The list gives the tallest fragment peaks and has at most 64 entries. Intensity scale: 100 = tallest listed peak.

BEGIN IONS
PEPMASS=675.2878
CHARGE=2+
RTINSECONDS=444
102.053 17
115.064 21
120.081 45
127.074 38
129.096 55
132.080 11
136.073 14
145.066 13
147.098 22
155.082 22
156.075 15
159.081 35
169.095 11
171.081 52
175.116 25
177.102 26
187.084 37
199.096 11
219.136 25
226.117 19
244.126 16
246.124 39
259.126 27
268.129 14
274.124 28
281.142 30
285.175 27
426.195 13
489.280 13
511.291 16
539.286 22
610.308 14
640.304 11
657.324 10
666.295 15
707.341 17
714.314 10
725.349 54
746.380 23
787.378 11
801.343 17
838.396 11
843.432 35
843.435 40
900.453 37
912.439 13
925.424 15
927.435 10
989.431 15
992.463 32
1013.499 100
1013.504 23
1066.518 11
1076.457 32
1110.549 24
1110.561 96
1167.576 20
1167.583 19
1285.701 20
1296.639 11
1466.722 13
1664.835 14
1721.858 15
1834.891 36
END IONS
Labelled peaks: 714.314 is y5, 801.343 is y6, 989.431 is y8, 1076.457 is y9, 274.124 is b2, 838.396 is y7-CH4SO, 925.424 is y8-CH4SO, 246.124 is a2, 666.295 is p-H2O^2, 136.073 is immonium Y
Best candidate: SWSSTSYEM(+15.99)QK (confidence 90%)
Monoisotopic mass: 1348.5605 Da; Mass error: +0.4 ppm; Share of listed intensity explained: 12%; Bond coverage: 4 of 10; Observed mass: 1348.561 Da; Residues the ladder does not order: S1-W2, S4-T5, Y7-K11

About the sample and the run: The digesting enzyme was trypsin.